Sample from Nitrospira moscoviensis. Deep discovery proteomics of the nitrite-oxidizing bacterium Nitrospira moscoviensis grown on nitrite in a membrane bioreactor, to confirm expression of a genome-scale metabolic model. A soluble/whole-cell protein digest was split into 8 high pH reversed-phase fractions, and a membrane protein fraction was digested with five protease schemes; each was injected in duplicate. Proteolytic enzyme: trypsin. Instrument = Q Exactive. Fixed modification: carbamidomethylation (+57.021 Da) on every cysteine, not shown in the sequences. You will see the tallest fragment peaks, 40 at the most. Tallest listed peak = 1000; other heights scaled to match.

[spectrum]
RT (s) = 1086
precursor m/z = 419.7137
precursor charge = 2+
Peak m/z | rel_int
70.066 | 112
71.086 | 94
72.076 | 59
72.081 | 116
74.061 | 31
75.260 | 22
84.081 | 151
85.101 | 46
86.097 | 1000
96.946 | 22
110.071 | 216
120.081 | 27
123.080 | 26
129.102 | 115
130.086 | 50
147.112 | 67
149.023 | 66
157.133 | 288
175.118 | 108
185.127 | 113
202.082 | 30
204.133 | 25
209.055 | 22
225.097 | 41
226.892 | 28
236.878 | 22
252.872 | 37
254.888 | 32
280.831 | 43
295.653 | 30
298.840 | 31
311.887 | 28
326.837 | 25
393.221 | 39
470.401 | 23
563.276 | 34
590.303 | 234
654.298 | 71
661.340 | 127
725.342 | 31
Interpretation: LAGGM(ox)AFR (confidence 99%)
PTMs: oxidation on M5; Matched intensity: 55%; Bonds covered: 4 of 7; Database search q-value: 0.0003; Measured neutral mass: 837.413 Da; Stretches of unproven order: G3-M5, A6-F7
Peak assignments: {"y1": 175.118, "y3": 393.221, "y6": 654.298, "y7": 725.342, "b2": 185.127, "y6-CH4SO": 590.303, "y7-CH4SO": 661.340, "a2": 157.133, "imm(L/I)": 86.097, "imm(F)": 120.081}